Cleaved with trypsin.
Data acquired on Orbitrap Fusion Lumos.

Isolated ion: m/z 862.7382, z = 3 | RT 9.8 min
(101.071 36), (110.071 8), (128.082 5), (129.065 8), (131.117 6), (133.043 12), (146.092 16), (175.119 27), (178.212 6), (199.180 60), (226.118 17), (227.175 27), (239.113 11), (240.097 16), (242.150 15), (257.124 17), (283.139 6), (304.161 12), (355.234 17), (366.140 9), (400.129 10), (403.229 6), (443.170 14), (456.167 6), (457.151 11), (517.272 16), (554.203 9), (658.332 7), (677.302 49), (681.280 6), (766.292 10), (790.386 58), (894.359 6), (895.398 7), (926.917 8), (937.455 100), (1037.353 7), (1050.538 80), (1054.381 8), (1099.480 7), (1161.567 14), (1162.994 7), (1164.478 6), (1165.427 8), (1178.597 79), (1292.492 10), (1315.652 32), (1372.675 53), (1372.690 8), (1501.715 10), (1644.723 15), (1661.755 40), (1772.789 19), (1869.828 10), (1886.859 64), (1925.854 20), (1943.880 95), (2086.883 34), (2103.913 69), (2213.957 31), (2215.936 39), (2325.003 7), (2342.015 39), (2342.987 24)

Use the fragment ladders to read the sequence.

Precursor (3+) at m/z 862.7382: neutral mass 2585.193 Da.

The y-ion series, read from the C-terminus, with a start of 19.018 (water plus a proton):
y1 175.119: +156.101 = R
y2 304.161: +129.042 = E
y3 403.229: +99.068 = V
y4 517.272: +114.043 = N
y5 677.302: +160.030 = C(+57.02)
y6 790.386: +113.084 = L/I
y7 937.455: +147.069 = F
y8 1050.538: +113.083 = L/I
y9 1178.597: +128.059 = Q
y10 1315.652: +137.055 = H
y11 1372.675: +57.023 = G
y12 1501.715: +129.040 = E
y13 1661.755: +160.040 = C(+57.02)
y15 1886.859: +225.104 = tentatively P + Q, order unknown
y16 1943.880: +57.021 = G
y17 2103.913: +160.033 = C(+57.02)
MH+ exceeds the last y ion by 482.29, corresponding to unidentified residues

Reading the b ions from the N-terminus, with a proton (1.007) as the start:
b2 227.175: +226.168 = a mass that would fit L/I + L/I
b3 355.234: +128.059 = Q

Between the cleavages of b 355.234 and y 2103.913, by the precursor mass: 128.06 = Q

The steps fix {226.168}QQC[+57.0215]G{225.104}C[+57.0215]EGHQLFLC[+57.0215]NVER, where a mass stands for residues that they leave open. L stands for leucine or isoleucine, which have the same mass.

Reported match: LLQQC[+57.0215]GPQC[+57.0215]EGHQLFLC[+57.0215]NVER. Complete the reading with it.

LL accounts for the 226.168 gap (calc. 226.168).
PQ accounts for the 225.104 gap (calc. 225.111).
The whole peptide comes to 2585.194 Da, against 2585.193 measured.

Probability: 0.99
Assignments: 175.12 -> y1, 304.16 -> y2, 403.23 -> y3, 517.27 -> y4, 677.30 -> y5, 790.39 -> y6, 937.46 -> y7, 1050.54 -> y8, 1178.60 -> y9, 1315.65 -> y10, 658.33 -> y10(2+), 1372.68 -> y11, 1501.72 -> y12, 1661.76 -> y13, 1886.86 -> y15, 1943.88 -> y16, 2103.91 -> y17, 227.18 -> b2, 355.23 -> b3, 1161.57 -> y9-NH3, 1644.72 -> y13-NH3, 1772.79 -> y14-NH3, 1869.83 -> y15-NH3, 2086.88 -> y17-NH3, 2213.96 -> y18-H2O, 2342.02 -> y19-H2O, 2342.99 -> y19-NH3, 199.18 -> a2, 226.12 -> internal PQ, 242.15 -> internal LQ, 257.12 -> internal QQ, 283.14 -> internal GPQ, 443.17 -> internal QC[+57.0215]GP, 101.07 -> immonium Q, 110.07 -> immonium H, 133.04 -> immonium C(cam)